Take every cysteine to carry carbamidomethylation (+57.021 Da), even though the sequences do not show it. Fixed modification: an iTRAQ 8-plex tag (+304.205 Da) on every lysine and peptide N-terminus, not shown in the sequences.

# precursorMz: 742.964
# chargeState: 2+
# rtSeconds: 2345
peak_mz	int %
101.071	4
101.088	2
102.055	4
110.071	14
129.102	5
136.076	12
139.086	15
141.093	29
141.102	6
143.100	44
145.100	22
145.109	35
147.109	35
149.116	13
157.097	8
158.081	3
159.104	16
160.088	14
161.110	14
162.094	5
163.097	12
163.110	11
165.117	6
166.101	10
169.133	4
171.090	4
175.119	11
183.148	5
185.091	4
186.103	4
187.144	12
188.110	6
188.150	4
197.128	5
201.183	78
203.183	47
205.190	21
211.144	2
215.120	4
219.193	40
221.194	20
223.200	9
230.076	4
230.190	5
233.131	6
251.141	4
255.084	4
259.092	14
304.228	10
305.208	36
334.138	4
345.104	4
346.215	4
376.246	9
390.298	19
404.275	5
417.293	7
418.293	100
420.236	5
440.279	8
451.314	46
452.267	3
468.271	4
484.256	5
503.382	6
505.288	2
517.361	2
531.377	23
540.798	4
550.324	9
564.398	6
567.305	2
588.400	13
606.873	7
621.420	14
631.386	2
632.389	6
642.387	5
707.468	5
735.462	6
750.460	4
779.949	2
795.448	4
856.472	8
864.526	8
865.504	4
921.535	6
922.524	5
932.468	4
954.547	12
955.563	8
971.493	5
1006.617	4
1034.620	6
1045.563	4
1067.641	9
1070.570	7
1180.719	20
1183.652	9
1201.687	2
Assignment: LLGFEGLK
Confidence in the match: very high, 99%
Formula: C56[13C]14H117N15[15N]2O17 | Explained intensity: 28% | Bond coverage: 7 of 7 | Organism: Microcystis aeruginosa | Neutral mass: 1483.913 Da | Order not fixed by the main ion series: none
Peak annotations: immonium E = 102.055 | whole tag = 305.208 | internal-GFE = 334.138 | a(1) = 390.298 | b(1) = 418.293 | y(1) = 451.314 | a(2) = 503.382 | b(2) = 531.377 | y(2) = 564.398 | b(3) = 588.400 | y(3) = 621.420 | a(4) = 707.468 | b(4) = 735.462 | y(4) = 750.460 | b(6) = 921.535 | y(6) = 954.547 | a(7) = 1006.617 | b(7) = 1034.620 | y(7) = 1067.641

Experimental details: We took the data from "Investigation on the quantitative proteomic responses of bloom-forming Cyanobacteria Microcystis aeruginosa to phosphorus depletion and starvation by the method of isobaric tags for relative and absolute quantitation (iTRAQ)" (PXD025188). The sample comes from Microcystis aeruginosa. Sample conditions: strain: FACHB-905; material: cells; medium: BG-11 with varied phosphorus; time: 7 days; mixed conditions: phosphorus 5.4 mg/L (2 replicates), 0.054 mg/L (3 replicates), 0 mg/L (3 replicates); fraction: SCX fraction 7. Protein digestion was performed with trypsin. The instrument in this experiment was Q Exactive HF; ions were fragmented by HCD.